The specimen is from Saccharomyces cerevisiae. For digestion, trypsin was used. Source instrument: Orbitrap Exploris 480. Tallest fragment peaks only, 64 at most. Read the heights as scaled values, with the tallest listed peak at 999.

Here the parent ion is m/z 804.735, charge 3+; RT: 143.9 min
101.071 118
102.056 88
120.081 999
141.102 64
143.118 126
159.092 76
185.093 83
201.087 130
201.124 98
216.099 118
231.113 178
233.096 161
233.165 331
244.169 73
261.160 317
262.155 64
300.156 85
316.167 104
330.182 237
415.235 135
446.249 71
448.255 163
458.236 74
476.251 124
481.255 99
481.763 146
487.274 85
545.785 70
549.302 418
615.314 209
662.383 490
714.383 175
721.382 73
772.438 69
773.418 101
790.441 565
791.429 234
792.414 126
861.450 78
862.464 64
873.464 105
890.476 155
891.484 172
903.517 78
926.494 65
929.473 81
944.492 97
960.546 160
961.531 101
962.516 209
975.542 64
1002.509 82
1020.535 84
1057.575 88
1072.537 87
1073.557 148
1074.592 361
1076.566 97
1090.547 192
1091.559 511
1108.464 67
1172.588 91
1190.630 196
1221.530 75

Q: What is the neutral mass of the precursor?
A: 2411.183 Da, i.e. (m/z − 1.00728) × 3.

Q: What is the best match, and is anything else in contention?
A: EMSDWFKDSLVNGLQLTSVSR [99%]

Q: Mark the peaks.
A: 101.07 (immonium Q), 102.06 (a1), 120.08 (immonium F), 159.09 (immonium W), 201.12 (internal-SL), 233.10 (a2), 262.16 (y2), 448.26 (y4), 549.30 (y5), 662.38 (y6), 772.44 (y7-H2O), 773.42 (y7-NH3), 790.44 (y7), 873.46 (y16-H2O++), 903.52 (y8), 960.55 (y9), 975.54 (y17++), 1057.58 (y10-NH3), 1074.59 (y10), 1076.57 (y19++), 1221.53 (b10-H2O)